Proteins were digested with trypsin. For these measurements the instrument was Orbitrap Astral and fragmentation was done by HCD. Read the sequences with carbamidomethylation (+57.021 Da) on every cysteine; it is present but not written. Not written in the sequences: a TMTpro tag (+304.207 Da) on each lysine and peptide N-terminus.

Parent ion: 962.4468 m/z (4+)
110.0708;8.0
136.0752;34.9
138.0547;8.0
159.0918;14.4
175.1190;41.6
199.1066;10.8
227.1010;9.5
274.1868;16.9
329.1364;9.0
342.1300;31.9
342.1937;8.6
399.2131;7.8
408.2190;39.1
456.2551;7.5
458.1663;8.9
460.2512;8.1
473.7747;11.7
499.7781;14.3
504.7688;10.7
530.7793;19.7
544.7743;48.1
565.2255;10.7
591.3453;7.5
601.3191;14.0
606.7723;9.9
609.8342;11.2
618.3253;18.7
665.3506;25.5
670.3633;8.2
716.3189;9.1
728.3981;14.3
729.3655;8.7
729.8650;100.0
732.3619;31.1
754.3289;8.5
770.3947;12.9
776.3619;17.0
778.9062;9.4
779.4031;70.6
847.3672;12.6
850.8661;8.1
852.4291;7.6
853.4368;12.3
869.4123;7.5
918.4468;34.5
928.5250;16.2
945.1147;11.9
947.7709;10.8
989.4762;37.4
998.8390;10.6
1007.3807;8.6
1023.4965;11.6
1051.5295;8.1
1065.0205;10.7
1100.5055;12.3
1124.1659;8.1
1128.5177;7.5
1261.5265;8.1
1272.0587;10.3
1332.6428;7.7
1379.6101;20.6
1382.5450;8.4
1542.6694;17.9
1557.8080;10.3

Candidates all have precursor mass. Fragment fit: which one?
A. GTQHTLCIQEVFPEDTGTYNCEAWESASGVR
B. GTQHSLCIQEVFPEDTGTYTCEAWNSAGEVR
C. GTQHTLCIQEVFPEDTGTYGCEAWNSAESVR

B, that is, GTQHSLCIQEVFPEDTGTYTCEAWNSAGEVR. Matched b and y ions stand at 4 for A, 21 for B and 4 for C.

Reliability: secure
Peak assignments:
| m/z | ion |
|---|---|
| 175.1190 | y1 |
| 274.1868 | y2 |
| 460.2512 | y4 |
| 618.3253 | y6 |
| 732.3619 | y7 |
| 918.4468 | y8 |
| 989.4762 | y9 |
| 1379.6101 | y12 |
| 1542.6694 | y13 |
| 850.8661 | y15(2+) |
| 591.3453 | b3 |
| 728.3981 | b4 |
| 408.2190 | b5(2+) |
| 928.5250 | b6 |
| 544.7743 | b7(2+) |
| 601.3191 | b8(2+) |
| 665.3506 | b9(2+) |
| 729.8650 | b10(2+) |
| 1557.8080 | b11 |
| 779.4031 | b11(2+) |
| 1023.4965 | b15(2+) |
| 1100.5055 | y10-H2O |
| 1261.5265 | y11-NH3 |
| 399.2131 | b5-H2O(2+) |
| 456.2551 | b6-NH3(2+) |
| 770.3947 | b11-H2O(2+) |
| 1065.0205 | b16-H2O(2+) |
| 199.1066 | internal PE-CO |
| 227.1010 | internal PE |
| 342.1300 | internal PED |
| 110.0708 | imm. H |
| 136.0752 | imm. Y |
| 159.0918 | imm. W |